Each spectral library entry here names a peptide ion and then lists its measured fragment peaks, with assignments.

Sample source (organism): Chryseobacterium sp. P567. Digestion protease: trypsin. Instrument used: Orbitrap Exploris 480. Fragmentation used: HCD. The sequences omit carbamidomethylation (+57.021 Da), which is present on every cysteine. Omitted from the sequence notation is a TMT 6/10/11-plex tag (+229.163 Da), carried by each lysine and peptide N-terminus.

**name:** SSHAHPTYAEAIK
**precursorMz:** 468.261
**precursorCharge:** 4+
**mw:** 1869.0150
mz  I  Ion
110.071  12.49  Imm-H
136.076  12.18  Imm-Y
155.081  1.40
157.133  7.14
171.113  2.42  internal-PT-28
181.097  4.19  internal-PT-18
199.108  3.99  internal-PT
201.087  3.62  internal-AE
202.078  3.36
222.157  2.06
230.170  9.56  whole tag
235.120  2.09  internal-HP
245.184  3.67  y2(2+)
248.181  1.52
271.150  1.29  b3(2+)
280.182  2.27
301.166  1.98
310.498  2.76
316.502  1.35  b7(3+)
331.254  1.65
334.176  1.84
344.161  4.90  internal-PTY-18
359.249  1.86  y1-17
361.201  17.40
362.172  4.31  internal-PTY
364.150  1.45  internal-YAE
375.198  25.78  b5(2+)
375.272  3.70
376.276  100.00  y1
404.234  1.95  b2
423.725  3.23  b6(2+)
433.208  4.68  internal-PTYA
451.246  2.27
452.234  3.60
460.251  2.42
464.742  1.32
465.243  23.78  b7-18(2+)
474.249  16.64  b7(2+)
489.360  31.01  y2
513.298  1.74  a3
519.769  2.69
532.778  7.07
533.767  4.33
534.262  2.66
541.293  8.45  b3
541.783  12.15
546.775  17.13  b8-18(2+)
555.780  13.62  b8(2+)
560.397  15.99  y3
562.251  3.85  internal-PTYAE
577.302  1.89
582.292  3.16  b9-18(2+)
584.335  3.12  a4
591.299  22.79  b9(2+)
612.330  23.35  b4
633.282  1.39
641.823  5.63
646.814  1.87  b10-18(2+)
655.820  25.59  b10(2+)
671.429  2.51  y4-18
689.440  2.42  y4
691.338  5.80  b11(2+)
721.394  10.55  a5
749.389  33.45  b5
$$$$
P(correct): 99%

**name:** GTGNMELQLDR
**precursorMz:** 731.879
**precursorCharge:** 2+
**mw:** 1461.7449
mz  I  Ion
110.071  12.94
112.087  8.44  Imm-R-17
116.070  6.56
120.081  12.68
136.075  9.93
158.092  10.97  y1-17
171.076  18.62
175.119  100.00  y1
197.128  6.48
201.123  11.96
202.078  70.45
205.101  12.53
226.118  14.34
228.097  7.14
230.170  61.67  whole tag
233.095  12.22
242.149  8.12
244.129  18.83
254.113  50.14
261.090  11.46
272.124  86.86
273.120  12.01  y2-17
284.159  7.96
287.192  12.82  b1
325.187  22.01
343.198  13.80
345.197  9.61
353.182  31.97  internal-ELQ-18
360.243  8.33  a2
362.136  7.84
371.193  27.97  internal-ELQ
376.275  26.16
386.202  8.41  y3-17
388.237  8.49  b2
410.200  17.23
426.233  7.70
436.219  30.78
445.259  6.20  b3
454.229  94.03
472.240  33.82
509.270  10.26
559.305  27.93  b4
567.255  6.89
585.268  15.63
630.346  14.68
644.372  24.89  y5
654.339  6.90
662.343  7.63  a5
690.341  23.79  b5
709.858  9.71
722.863  11.23  precursor-18(2+)
723.366  24.91  precursor-17(2+)
791.388  9.43  a6
819.385  78.50  b6
904.459  9.76  y7
932.468  31.96  b7
1060.526  26.77  b8
1075.520  9.90  y9
1176.554  8.93  y10
1233.586  24.00
1287.602  9.33
1288.634  35.38  b10
1304.620  35.73
1305.622  83.42
$$$$
P(correct): 99%

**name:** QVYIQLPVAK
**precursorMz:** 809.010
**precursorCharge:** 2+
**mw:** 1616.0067
mz  I  Ion
110.071  11.66
120.081  7.51
136.076  12.10  Imm-Y
173.149  8.08
175.156  5.61
202.078  35.82
230.170  86.63  whole tag
248.181  11.22
263.139  4.67
330.233  5.74  a1
343.254  5.13
349.244  12.16
358.229  18.73  b1
376.276  27.46  y1
377.239  35.22
388.254  6.13
416.249  21.35
429.303  4.18  a2
447.313  12.19  y2
457.298  16.40  b2
480.284  9.81
508.279  55.79
519.294  4.70
547.290  18.30
556.366  21.96
593.367  10.53
620.361  28.65  b3
621.363  63.00
637.305  4.05
643.434  38.76  y4
678.386  5.12
680.400  12.56
690.384  43.78
699.495  5.21
708.395  100.00
733.445  10.65  b4
738.350  8.12
747.400  11.70
752.487  11.02
756.517  9.06  y5
763.437  12.47
765.415  12.98
772.438  8.39
773.439  9.01
776.952  36.14
781.449  43.63
791.433  22.18
800.423  9.72
801.434  10.32
816.484  4.39
819.421  4.53
861.502  22.26  b5
884.574  7.02  y6
918.492  4.63
974.587  13.21  b6
997.551  4.06
997.665  4.33  y7
1005.626  7.14
1006.633  10.27
1134.676  5.20
1160.728  5.75  y8
1259.787  4.54  y9
1459.887  4.02
1460.885  5.35
$$$$
P(correct): 99%